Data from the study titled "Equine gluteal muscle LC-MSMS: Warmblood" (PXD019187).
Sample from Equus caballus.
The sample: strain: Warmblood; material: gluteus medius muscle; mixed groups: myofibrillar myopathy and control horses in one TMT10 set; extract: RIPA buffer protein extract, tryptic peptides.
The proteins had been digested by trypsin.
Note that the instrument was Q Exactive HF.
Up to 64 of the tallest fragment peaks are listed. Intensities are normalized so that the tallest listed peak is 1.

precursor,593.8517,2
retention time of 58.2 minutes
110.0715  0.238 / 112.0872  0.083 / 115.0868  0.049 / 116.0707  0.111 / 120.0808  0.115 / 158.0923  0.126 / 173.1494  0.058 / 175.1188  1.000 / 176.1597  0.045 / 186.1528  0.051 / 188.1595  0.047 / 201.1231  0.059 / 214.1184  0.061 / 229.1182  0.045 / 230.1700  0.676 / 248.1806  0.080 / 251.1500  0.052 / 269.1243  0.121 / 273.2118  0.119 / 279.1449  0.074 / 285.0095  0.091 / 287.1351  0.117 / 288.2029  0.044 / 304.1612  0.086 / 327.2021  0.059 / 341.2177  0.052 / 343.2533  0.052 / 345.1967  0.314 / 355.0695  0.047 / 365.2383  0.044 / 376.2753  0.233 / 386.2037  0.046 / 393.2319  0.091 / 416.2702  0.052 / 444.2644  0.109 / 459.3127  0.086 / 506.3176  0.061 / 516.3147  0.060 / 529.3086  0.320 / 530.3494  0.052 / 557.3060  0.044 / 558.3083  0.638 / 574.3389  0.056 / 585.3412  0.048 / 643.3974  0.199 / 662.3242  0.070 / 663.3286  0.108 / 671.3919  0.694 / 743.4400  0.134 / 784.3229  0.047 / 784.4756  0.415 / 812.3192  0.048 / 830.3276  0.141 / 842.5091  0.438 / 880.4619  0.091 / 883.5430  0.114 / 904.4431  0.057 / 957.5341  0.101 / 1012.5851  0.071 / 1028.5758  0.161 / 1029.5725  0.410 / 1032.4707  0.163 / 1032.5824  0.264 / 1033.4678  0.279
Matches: {"(tmt)-DVNILVER": "99%"}
Modifications: a TMT 6/10/11-plex tag on the N-terminus | Theoretical neutral mass: 1185.6920 Da | Matched intensity: 57% | Species: Equus caballus | Measured neutral mass: 1185.689 Da | Order not fixed by the main ion series: none
Fragment matches:
110.0715  0.238 [unknown] / 112.0872  0.083 [immonium R-NH3] / 115.0868  0.049 [unknown] / 116.0707  0.111 [unknown] / 120.0808  0.115 [unknown] / 158.0923  0.126 [y1-NH3] / 173.1494  0.058 [unknown] / 175.1188  1.000 [y1] / 176.1597  0.045 [unknown] / 186.1528  0.051 [unknown] / 188.1595  0.047 [unknown] / 201.1231  0.059 [VE-CO internal] / 214.1184  0.061 [VN internal] / 229.1182  0.045 [VE internal] / 230.1700  0.676 [cleaved tag] / 248.1806  0.080 [unknown] / 251.1500  0.052 [unknown] / 269.1243  0.121 [unknown] / 273.2118  0.119 [unknown] / 279.1449  0.074 [unknown] / 285.0095  0.091 [unknown] / 287.1351  0.117 [y2-NH3] / 288.2029  0.044 [unknown] / 304.1612  0.086 [y2] / 327.2021  0.059 [VNI internal] / 341.2177  0.052 [NIL internal] / 343.2533  0.052 [unknown] / 345.1967  0.314 [b1] / 355.0695  0.047 [unknown] / 365.2383  0.044 [unknown] / 376.2753  0.233 [unknown] / 386.2037  0.046 [y3-NH3] / 393.2319  0.091 [unknown] / 416.2702  0.052 [a2] / 444.2644  0.109 [b2] / 459.3127  0.086 [unknown] / 506.3176  0.061 [unknown] / 516.3147  0.060 [y4] / 529.3086  0.320 [unknown] / 530.3494  0.052 [unknown] / 557.3060  0.044 [unknown] / 558.3083  0.638 [b3] / 574.3389  0.056 [unknown] / 585.3412  0.048 [parent-NH3++] / 643.3974  0.199 [a4] / 662.3242  0.070 [unknown] / 663.3286  0.108 [unknown] / 671.3919  0.694 [b4] / 743.4400  0.134 [y6] / 784.3229  0.047 [unknown] / 784.4756  0.415 [b5] / 812.3192  0.048 [unknown] / 830.3276  0.141 [unknown] / 842.5091  0.438 [y7] / 880.4619  0.091 [unknown] / 883.5430  0.114 [b6] / 904.4431  0.057 [unknown] / 957.5341  0.101 [unknown] / 1012.5851  0.071 [b7] / 1028.5758  0.161 [unknown] / 1029.5725  0.410 [unknown] / 1032.4707  0.163 [unknown] / 1032.5824  0.264 [unknown] / 1033.4678  0.279 [unknown]